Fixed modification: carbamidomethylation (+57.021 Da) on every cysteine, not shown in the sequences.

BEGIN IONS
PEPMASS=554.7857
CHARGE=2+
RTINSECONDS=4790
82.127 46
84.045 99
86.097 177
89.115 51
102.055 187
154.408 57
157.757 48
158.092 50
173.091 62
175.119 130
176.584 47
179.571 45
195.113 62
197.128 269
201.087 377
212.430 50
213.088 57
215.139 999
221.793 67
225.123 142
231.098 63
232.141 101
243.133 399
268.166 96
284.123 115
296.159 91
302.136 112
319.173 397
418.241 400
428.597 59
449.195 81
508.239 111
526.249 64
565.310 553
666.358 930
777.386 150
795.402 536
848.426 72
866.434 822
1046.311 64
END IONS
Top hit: ELAETFVSGR
ID confidence: high, 99%
Monoisotopic mass: 1107.5560 Da
Share of listed intensity explained: 86%
Cleavages seen: 8 of 9
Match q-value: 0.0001
Neutral mass: 1107.557 Da
Peak identities: 84.045 [Imm-E-18], 86.097 [Imm-L/I], 102.055 [a1], 158.092 [y1-17], 173.091 [AE-28 internal], 175.119 [y1], 201.087 [AE internal], 213.088 [ET-18 internal], 215.139 [a2], 225.123 [b2-18], 231.098 [ET internal], 232.141 [y2], 243.133 [b2], 284.123 [AET-18 internal], 296.159 [b3-18], 302.136 [AET internal], 319.173 [y3], 418.241 [y4], 526.249 [b5-18], 565.310 [y5], 666.358 [y6], 777.386 [y7-18], 795.402 [y7], 848.426 [y8-18], 866.434 [y8]

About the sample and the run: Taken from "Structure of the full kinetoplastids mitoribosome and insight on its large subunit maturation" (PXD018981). The study covers Leishmania tarentolae and Trypanosoma cruzi cruzi. Digestion enzyme: trypsin. The spectra were recorded on Q Exactive.